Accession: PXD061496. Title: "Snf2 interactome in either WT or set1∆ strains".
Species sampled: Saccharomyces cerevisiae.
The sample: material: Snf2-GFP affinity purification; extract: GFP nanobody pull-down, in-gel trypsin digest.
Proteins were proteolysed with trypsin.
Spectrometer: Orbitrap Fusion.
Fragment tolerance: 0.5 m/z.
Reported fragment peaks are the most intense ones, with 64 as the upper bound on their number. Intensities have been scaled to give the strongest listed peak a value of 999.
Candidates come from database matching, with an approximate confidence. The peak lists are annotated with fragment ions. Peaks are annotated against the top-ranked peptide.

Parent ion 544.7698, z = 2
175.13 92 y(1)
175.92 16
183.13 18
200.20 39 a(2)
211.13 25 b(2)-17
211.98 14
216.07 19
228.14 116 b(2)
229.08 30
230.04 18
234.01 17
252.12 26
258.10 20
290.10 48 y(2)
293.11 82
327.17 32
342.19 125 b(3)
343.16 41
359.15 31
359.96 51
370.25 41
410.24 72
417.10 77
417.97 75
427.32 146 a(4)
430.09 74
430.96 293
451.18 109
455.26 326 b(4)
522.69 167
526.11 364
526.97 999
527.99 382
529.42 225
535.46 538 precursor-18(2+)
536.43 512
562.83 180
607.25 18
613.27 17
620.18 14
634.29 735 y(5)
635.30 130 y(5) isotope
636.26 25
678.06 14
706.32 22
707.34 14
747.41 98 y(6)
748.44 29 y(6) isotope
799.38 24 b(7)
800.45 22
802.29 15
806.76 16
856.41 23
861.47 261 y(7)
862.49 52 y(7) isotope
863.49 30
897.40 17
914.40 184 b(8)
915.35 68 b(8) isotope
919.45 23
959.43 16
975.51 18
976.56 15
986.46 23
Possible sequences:
1) INNISAE(+57.02)DR (90%)
Mods: carbamidomethylation on E7 | Share of listed intensity explained: 41% | Bond coverage: 5 of 8 | Organism: Saccharomyces cerevisiae | Measured neutral mass: 1087.525 Da | Residues the ladder does not order: I1-N2, S5-E7